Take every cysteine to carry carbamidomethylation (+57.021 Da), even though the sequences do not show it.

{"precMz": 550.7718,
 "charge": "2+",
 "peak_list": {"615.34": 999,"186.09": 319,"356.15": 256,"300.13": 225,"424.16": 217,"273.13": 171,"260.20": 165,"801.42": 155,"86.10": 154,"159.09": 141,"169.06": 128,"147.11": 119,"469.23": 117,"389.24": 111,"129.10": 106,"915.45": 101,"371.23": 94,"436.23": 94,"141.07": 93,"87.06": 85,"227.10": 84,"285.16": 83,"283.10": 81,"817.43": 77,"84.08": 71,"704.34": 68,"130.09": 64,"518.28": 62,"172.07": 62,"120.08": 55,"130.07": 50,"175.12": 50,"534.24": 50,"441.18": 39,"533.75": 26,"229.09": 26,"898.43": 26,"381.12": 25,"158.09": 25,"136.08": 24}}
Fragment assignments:
* 615.34 = y5
* 186.09 = b2
* 356.15 = int PEE
* 300.13 = b3
* 260.20 = y2
* 801.42 = y6
* 86.10 = imm. L/I
* 159.09 = imm. W
* 169.06 = b2-NH3
* 147.11 = y1
* 469.23 = int PEEL
* 389.24 = y3
* 129.10 = y1-H2O
* 915.45 = y7
* 371.23 = y3-H2O
* 87.06 = imm. N
* 227.10 = int PE
* 283.10 = b3-NH3
* 84.08 = imm. K-NH3
* 130.09 = y1-NH3
* 518.28 = y4
* 229.09 = int NN
* 898.43 = y7-NH3
* 158.09 = a2
Best candidate: ANNWPEELK, probability 99%
Elemental formula: C49H73N13O16; Mass error: -0.7 ppm; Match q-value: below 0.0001; Neutral mass: 1099.529 Da

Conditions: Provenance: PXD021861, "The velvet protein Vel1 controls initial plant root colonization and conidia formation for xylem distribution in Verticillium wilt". Sample: Verticillium dahliae JR2. Sample details: strain: JR2; material: mycelium; medium: potato dextrose medium; time: 72 h growth; extract: GFP-Trap affinity pull-down. The proteins were cleaved with trypsin. Instrument = Q Exactive HF. Fragment peaks have been charge-reduced to 1+ wherever their charge could be determined.